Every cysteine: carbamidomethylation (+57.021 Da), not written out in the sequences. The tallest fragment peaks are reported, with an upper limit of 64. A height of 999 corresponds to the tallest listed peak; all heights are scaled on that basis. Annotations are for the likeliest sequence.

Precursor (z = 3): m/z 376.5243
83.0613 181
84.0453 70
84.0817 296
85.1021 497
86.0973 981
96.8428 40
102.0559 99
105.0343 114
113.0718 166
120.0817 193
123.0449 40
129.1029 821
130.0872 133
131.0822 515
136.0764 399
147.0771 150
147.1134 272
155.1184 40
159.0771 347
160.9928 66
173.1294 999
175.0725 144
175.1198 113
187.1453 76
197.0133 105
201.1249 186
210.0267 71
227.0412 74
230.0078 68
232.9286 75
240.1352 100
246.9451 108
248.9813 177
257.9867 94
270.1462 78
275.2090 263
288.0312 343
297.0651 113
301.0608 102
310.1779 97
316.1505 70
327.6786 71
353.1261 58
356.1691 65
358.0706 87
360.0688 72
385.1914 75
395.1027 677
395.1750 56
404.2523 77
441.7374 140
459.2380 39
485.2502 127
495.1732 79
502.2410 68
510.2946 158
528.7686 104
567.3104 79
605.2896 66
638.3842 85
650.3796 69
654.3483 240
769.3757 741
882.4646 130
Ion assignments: 84.0453: imm(E-18), 84.0817: imm(K-17), 86.0973: imm(L/I), 102.0559: imm(E), 129.1029: y1-18, 130.0872: y1-17, 131.0822: a2, 136.0764: imm(Y), 147.1134: y1, 159.0771: b2, 275.2090: y2, 316.1505: int(SID), 327.6786: y5^2, 385.1914: y6^2, 404.2523: y3, 441.7374: y7^2, 485.2502: y8^2, 495.1732: int(DSYE), 528.7686: y9^2, 567.3104: y4, 654.3483: y5, 769.3757: y6, 882.4646: y7
Candidate: ASSIDSYEKK
Match confidence: 99%
Chemical formula: C48H78N12O19; Matched intensity: 50%; Backbone bonds with an ion: 9 of 9; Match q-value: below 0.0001; Residues the ladder does not order: none

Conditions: Protein cleavage by trypsin. The measurements were made on Q Exactive.